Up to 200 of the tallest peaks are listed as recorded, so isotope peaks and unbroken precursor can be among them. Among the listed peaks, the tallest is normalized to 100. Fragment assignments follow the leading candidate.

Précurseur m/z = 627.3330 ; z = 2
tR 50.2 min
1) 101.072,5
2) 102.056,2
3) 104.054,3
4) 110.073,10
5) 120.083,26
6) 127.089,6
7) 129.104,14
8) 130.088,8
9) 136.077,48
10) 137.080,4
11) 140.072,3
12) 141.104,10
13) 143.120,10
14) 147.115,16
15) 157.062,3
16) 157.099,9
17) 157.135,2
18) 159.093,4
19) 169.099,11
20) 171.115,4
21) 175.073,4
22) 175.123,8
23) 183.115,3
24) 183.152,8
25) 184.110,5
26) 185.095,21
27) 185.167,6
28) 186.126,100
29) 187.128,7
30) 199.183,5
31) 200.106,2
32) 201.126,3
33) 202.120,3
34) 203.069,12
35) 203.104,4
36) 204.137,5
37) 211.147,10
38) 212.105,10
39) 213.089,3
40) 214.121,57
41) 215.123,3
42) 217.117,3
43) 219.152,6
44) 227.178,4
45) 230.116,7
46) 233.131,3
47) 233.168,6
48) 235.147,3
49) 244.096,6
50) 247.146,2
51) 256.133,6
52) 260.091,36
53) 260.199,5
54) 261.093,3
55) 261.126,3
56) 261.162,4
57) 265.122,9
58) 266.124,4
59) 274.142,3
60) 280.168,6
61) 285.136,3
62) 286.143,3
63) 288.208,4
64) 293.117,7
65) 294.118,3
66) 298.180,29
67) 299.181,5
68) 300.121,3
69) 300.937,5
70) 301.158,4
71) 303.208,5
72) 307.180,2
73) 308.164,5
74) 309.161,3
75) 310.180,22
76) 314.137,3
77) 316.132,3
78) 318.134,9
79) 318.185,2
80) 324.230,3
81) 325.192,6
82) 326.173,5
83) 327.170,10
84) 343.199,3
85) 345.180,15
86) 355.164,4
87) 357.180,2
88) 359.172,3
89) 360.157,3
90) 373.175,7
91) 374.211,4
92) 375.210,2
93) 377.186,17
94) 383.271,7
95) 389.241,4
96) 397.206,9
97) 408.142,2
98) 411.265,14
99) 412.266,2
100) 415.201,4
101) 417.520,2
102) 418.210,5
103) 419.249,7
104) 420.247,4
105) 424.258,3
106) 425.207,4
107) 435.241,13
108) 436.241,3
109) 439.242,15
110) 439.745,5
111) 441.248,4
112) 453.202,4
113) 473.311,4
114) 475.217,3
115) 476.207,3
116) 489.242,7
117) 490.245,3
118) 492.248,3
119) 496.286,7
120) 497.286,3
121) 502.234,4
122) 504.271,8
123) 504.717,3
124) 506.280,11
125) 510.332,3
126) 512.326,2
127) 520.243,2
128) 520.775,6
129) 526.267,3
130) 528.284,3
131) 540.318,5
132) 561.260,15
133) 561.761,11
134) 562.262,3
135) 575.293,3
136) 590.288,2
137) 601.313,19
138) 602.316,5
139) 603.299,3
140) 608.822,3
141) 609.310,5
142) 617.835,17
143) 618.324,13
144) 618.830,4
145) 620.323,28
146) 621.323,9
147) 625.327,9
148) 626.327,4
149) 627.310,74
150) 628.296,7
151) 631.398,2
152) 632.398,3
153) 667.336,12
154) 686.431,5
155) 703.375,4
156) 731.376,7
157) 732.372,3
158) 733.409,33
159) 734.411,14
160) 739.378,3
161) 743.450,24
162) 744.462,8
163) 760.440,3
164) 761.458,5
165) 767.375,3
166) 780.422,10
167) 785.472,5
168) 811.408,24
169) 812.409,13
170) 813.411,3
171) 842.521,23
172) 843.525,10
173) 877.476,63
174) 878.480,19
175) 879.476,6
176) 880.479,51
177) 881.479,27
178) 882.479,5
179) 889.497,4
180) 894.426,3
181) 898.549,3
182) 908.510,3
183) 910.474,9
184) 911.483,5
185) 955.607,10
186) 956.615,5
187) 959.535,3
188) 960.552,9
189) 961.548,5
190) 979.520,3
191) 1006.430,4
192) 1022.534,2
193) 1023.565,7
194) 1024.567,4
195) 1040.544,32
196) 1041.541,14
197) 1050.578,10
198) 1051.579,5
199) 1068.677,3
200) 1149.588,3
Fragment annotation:
imm E: 102.06
y1-H2O: 129.10
y1-NH3: 130.09
imm Y: 136.08
imm Y isotope: 137.08
y1: 147.12
a2: 186.13
a2 isotope: 187.13
b2: 214.12
b2 isotope: 215.12
y2: 260.20
b3-H2O: 359.17
b3-NH3: 360.16
internal-YPL: 374.21
b3: 377.19
y3: 389.24
internal-YDE: 408.14
y7 2+: 439.24
y7 2+ isotope: 439.75
internal-PLYD: 489.24
internal-PLYD isotope: 490.25
y4: 504.27
y8 2+: 520.78
precursor-H2O 2+: 618.32
precursor-H2O 2+ isotope: 618.83
y5: 667.34
y6: 780.42
y7: 877.48
y7 isotope: 878.48
y7 2nd isotope: 879.48
y8-H2O: 1022.53
y8: 1040.54
y8 isotope: 1041.54
Best match: NVYPLYDELK (0.99)
Molecular formula: C59H88N12O18 | Theoretical neutral mass: 1252.6340 Da | Error: +13.9 ppm | Share of listed intensity explained: 29% | Bond coverage: 8 of 9 | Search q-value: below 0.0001 | Precursor neutral mass: 1252.651 Da | Residues the ladder does not order: N1-V2

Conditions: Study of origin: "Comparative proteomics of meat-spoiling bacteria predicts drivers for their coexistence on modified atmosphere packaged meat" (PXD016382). Conditions of this sample: material: bacterial cells; medium: meat simulation medium; time: exponential growth phase. The proteins had been digested by trypsin. Precursors were fragmented using HCD; instrument: Q Exactive HF-X.